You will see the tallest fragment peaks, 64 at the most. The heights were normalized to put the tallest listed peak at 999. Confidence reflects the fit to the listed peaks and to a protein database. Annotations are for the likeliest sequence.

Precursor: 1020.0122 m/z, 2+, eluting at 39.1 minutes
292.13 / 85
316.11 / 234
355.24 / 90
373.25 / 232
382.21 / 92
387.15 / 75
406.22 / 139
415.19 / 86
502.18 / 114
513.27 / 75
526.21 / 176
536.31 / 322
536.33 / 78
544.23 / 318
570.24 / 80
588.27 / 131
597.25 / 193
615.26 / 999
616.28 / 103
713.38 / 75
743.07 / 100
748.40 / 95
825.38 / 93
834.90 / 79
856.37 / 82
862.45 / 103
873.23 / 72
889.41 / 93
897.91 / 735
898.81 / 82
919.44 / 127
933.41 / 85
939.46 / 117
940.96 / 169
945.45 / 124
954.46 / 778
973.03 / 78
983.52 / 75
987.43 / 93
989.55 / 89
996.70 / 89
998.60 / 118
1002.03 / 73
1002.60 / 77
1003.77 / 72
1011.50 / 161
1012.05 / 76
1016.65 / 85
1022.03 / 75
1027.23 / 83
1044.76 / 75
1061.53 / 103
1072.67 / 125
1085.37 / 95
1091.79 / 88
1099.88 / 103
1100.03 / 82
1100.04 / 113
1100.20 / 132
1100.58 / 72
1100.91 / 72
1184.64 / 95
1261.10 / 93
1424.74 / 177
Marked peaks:
316.11: b3
355.24: y3-18
373.25: y3
526.21: b5-18
536.31: y4
544.23: b5
597.25: b6-18
615.26: b6
748.40: y14^2+
825.38: b16-17^2+
856.37: b9
862.45: y16^2+
889.41: b17-17^2+
897.91: b17^2+
945.45: b18-18^2+
954.46: b18^2+
1011.50: prec-17^2+
1424.74: y13
Candidates, best first:
#1 AEDLDAPGSPNSHIVYQLL	0.90
Elemental formula: C90H139N23O31; Theoretical neutral mass: 2038.0007 Da; Intensity explained: 54%; Backbone bonds with an ion: 8 of 18; Organism: Mus musculus; Neutral mass: 2038.010 Da; Residues the ladder does not order: A1-D3, L4-D5, P7-S9, P10-V15

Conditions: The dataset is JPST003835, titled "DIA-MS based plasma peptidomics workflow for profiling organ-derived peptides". organism=Mus musculus. Recorded for this sample: material: kidney; extract: endogenous peptide extract. Sample preparation did not include digestion with a protease. Run on timsTOF HT.